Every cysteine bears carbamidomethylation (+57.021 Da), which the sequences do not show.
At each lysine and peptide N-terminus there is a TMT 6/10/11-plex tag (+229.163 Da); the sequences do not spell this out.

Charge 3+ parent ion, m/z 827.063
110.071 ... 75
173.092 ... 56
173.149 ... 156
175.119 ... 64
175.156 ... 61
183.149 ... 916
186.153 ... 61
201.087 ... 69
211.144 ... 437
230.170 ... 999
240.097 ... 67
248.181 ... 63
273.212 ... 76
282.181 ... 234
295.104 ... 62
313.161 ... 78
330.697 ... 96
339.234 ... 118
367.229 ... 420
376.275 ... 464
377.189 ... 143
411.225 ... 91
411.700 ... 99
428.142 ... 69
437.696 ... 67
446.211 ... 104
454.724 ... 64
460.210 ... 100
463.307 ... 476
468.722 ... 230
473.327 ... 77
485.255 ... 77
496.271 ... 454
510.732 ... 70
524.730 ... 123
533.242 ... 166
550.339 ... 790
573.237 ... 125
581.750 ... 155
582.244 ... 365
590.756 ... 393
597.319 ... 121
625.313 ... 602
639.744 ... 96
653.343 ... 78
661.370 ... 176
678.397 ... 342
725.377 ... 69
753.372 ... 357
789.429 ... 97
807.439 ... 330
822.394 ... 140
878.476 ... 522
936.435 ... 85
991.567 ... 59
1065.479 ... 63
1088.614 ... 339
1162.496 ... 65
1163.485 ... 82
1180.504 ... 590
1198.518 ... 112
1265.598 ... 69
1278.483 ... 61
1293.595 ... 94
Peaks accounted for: {"110.071": "immonium H", "173.092": "AE-CO internal", "183.149": "IP-CO internal", "201.087": "AE internal", "211.144": "IP internal", "230.170": "tag ion", "282.181": "PIA internal", "313.161": "b_3^2", "330.697": "y_4-H2O^2", "339.234": "a_1", "367.229": "b_1", "376.275": "y_1", "377.189": "b_4^2", "411.225": "PIAE internal", "411.700": "b_5-H3PO4^2", "463.307": "y_2", "468.722": "b_6-H3PO4^2", "496.271": "b_2", "533.242": "b_7-H3PO4^2", "550.339": "y_3", "590.756": "b_8-H3PO4^2", "597.319": "a_3", "625.313": "b_3", "639.744": "b_8^2", "661.370": "y_4-NH3", "678.397": "y_4", "725.377": "a_4", "753.372": "b_4", "789.429": "y_5-H2O", "807.439": "y_5", "822.394": "b_5-H3PO4", "878.476": "y_6", "936.435": "b_6-H3PO4", "991.567": "y_7", "1065.479": "b_7-H3PO4", "1088.614": "y_8", "1180.504": "b_8-H3PO4", "1278.483": "b_8", "1293.595": "b_9-H3PO4"}
First choice: HEEQS(ph)NEDIPIAEQSSK
Certainty: 99%
Formula: C95[13C]8H166N25[15N]2O41P; Matched intensity: 82%; Backbone bonds with an ion: 13 of 16; Stretches of unproven order: S5-D8

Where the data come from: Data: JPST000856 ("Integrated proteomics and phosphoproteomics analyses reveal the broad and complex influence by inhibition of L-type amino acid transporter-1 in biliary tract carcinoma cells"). The sample material stems from Homo sapiens. Experimental condition: strain: HuCCT1; material: biliary tract cancer cells; extract: IMAC phosphopeptide enrichment. Digest: trypsin. MS used: Q Exactive.